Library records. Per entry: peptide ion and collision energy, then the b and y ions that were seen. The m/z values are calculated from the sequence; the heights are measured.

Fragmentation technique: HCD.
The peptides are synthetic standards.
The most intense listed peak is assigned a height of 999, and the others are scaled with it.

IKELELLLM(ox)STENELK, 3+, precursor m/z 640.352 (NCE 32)
147.113 [160] = y1
242.186 [160] = b2
260.197 [190] = y2
363.723 [40] = b6++
367.190 [30] = y6++
371.229 [170] = b3
389.239 [50] = y3
410.706 [10] = y7++
420.265 [70] = b7++
476.808 [20] = b8++
484.224 [100] = y8++
484.313 [80] = b4
503.282 [180] = y4
540.766 [120] = y9++
550.325 [20] = b9++
597.308 [20] = y10++
613.356 [260] = b5
632.325 [240] = y5
726.440 [649] = b6
733.373 [310] = y6
820.405 [999] = y7
839.524 [719] = b7
952.608 [200] = b8
967.440 [500] = y8
1080.524 [150] = y9
1099.643 [20] = b9
1193.608 [20] = y10

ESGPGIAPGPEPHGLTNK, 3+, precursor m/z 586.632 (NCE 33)
147.113 [60] = y1
217.082 [20] = b2
261.156 [60] = y2
274.103 [10] = b3
362.203 [60] = y3
383.714 [100] = y7++
428.178 [10] = b5
475.287 [10] = y4
496.762 [150] = y9++
525.272 [230] = y10++
532.309 [100] = y5
541.262 [20] = b6
573.799 [999] = y11++
609.317 [460] = y12++
612.299 [10] = b7
669.368 [30] = y6
694.370 [20] = y14++
742.896 [20] = y15++
766.421 [220] = y7
771.407 [10] = y16++
992.516 [40] = y9
1049.537 [90] = y10
1146.590 [80] = y11
1217.627 [10] = y12

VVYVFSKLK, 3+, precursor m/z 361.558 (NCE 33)
147.113 [200] = y1
199.144 [270] = b2
260.197 [440] = y2
311.700 [50] = y5++
361.234 [30] = y6++
362.207 [90] = b3
388.292 [300] = y3
442.766 [10] = y7++
475.324 [559] = y4
622.392 [999] = y5
721.461 [430] = y6
884.524 [110] = y7